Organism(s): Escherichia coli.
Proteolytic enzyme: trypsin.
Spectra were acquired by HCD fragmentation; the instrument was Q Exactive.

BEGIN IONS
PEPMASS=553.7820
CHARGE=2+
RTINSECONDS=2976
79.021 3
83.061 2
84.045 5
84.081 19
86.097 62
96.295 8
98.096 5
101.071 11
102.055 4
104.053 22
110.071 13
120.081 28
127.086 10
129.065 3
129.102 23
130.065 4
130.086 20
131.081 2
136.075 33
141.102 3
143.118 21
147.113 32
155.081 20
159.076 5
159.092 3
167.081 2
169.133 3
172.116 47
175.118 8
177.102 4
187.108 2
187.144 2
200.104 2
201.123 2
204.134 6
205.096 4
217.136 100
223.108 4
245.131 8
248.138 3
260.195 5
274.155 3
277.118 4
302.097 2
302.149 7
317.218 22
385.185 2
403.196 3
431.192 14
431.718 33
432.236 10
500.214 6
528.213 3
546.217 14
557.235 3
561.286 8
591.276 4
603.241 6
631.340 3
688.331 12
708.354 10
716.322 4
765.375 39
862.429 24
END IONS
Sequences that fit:
- MIPGFEDGIK (prob. 99%)
Theoretical neutral mass: 1105.5478 Da; Mass error: +1.5 ppm; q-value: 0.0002; Protein: Trigger factor (tig, P0A851); Order taken from the database: M1-I2, E6-D7
Ions assigned: 84.045 (imm(E-H2O)) | 84.081 (imm(K-NH3)) | 86.097 (imm(L/I)) | 102.055 (imm(E)) | 104.053 (imm(M)) | 120.081 (imm(F)) | 127.086 (internal-PG-CO) | 129.102 (y1-H2O) | 130.086 (y1-NH3) | 147.113 (y1) | 155.081 (internal-PG) | 177.102 (internal-GF-CO) | 205.096 (internal-GF) | 217.136 (a2) | 245.131 (b2) | 260.195 (y2) | 277.118 (internal-FE) | 302.097 (internal-EDG) | 302.149 (internal-PGF) | 317.218 (y3) | 431.192 (internal-PGFE) | 431.718 (y8(2+)) | 546.217 (internal-PGFED) | 561.286 (y5) | 603.241 (internal-PGFEDG) | 708.354 (y6) | 765.375 (y7) | 862.429 (y8)